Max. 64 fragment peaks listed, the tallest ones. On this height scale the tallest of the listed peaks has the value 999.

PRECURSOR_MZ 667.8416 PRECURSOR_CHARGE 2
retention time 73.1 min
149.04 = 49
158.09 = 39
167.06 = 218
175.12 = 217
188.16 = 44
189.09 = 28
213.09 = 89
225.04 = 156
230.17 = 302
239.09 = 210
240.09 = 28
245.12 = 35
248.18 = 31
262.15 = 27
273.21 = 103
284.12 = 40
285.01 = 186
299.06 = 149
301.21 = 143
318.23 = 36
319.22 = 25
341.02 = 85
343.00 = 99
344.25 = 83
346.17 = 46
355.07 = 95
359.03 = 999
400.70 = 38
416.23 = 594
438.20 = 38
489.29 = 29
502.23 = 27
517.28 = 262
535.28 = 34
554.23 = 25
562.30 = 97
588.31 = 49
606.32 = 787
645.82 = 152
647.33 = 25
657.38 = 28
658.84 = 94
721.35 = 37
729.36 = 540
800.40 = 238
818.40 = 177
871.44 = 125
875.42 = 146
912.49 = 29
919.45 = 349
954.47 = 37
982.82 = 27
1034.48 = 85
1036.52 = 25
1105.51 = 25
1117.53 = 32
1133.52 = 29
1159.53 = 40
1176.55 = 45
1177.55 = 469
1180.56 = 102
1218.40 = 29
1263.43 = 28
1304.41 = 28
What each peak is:
ion	m/z
y1 +R	175.12
y2 +S	262.15
y5 +ATT	535.28
y6 +A	606.32
y7 +D	721.35
y8 +P	818.40
y9 +T	919.45
y10 +D	1034.48
b1 +(+229.16)-A	301.21
b2 +D	416.23
b3 +T	517.28
b5 +PD	729.36
b6 +A	800.40
b7 +A	871.44
y1-NH3	158.09
y2-NH3	245.12
y3-NH3	346.17
y6-H2O	588.31
b8-H2O	954.47
a1	273.21
a3	489.29
p-H2O 2+	658.84
int TS	189.09
int PD	213.09
int PDA	284.12
cleaved tag	230.17
Leading candidate: (+229.16)-ADTPDAATTSR, 99%
Error: +0.7 ppm | Share of listed intensity explained: 53% | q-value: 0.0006 | Source protein: Protein YIPF2 (YIPF2, Q9BWQ6) | Location: 20-30 | Peptide ends: one end was not made by the enzyme

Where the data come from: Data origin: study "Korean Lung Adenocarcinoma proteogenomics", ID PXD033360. Sample origin: Homo sapiens. Experimental condition: material: lung tissue; clinical group: never-smoker lung adenocarcinoma without EGFR or ALK alteration; extract: tryptic peptides, high-pH reversed-phase fraction, global proteome; fraction: 4. Proteolysis was carried out with trypsin. Instrument = Q Exactive; fragmentation = HCD.